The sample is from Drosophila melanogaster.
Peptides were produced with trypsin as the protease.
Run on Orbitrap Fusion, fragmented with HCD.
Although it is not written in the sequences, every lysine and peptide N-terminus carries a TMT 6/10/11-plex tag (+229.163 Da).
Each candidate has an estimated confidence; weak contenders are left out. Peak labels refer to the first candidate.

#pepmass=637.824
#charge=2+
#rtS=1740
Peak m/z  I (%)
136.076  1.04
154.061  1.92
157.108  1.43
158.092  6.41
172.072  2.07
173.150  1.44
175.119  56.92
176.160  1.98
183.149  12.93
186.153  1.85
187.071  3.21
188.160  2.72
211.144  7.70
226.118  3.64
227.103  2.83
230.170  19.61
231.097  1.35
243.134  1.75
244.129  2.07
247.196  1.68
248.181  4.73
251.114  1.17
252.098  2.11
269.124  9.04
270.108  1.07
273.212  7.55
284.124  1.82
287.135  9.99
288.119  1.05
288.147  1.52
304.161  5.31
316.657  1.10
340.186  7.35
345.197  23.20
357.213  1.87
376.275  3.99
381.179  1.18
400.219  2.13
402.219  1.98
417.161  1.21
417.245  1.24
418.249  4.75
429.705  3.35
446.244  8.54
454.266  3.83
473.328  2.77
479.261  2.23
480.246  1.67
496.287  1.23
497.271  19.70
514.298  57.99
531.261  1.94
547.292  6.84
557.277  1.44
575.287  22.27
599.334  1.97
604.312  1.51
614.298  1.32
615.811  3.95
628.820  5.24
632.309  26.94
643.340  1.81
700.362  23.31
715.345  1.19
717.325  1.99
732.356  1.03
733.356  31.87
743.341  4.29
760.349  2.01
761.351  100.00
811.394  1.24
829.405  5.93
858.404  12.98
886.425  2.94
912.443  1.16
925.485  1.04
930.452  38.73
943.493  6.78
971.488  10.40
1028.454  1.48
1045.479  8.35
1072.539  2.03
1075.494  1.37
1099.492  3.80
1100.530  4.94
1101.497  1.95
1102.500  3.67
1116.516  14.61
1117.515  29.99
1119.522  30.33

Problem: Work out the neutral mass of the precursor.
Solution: A neutral mass of 1273.633 Da follows from (m/z − 1.00728) × 2.

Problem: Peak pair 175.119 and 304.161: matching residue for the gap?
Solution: The gap equals 129.042 and corresponds to glutamate (E), which has a residue mass of 129.043.

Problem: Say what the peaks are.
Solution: 761.351: b5, 514.298: y4, 175.119: y1, 930.452: y8, 733.356: a5, 632.309: b4, 700.362: y6, 345.197: b1, 575.287: b3, 497.271: y4-NH3, 230.170: tag ion, 858.404: b6, 183.149: int PI-CO, 971.488: b7, 287.135: y2-NH3, 446.244: b2, 211.144: int PI, 340.186: int EPI, 547.292: a3, 943.493: a7, 158.092: y1-NH3, 829.405: y7, 304.161: y2, 628.820: p-H2O²⁺, 1100.530: b8, 418.249: a2, 743.341: b5-H2O, 187.071: int EG, 227.103: int EP, 400.219: y3-NH3, 1072.539: a8, 284.124: int GEP, 643.340: y5, 243.134: int IE, 604.312: a4, 557.277: b3-H2O, 157.108: y1-H2O, 231.097: int TE, 614.298: b4-H2O, 811.394: y7-H2O, 417.245: y3, 496.287: y4-H2O, 417.161: int TEGE, 912.443: y8-H2O, 270.108: int TEG-H2O, 288.119: int TEG

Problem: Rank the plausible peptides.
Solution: DTEGEPIER
Certainty: firm, 99%

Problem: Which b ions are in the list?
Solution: b1, b2, b3, b4, b5, b6, b7 and b8.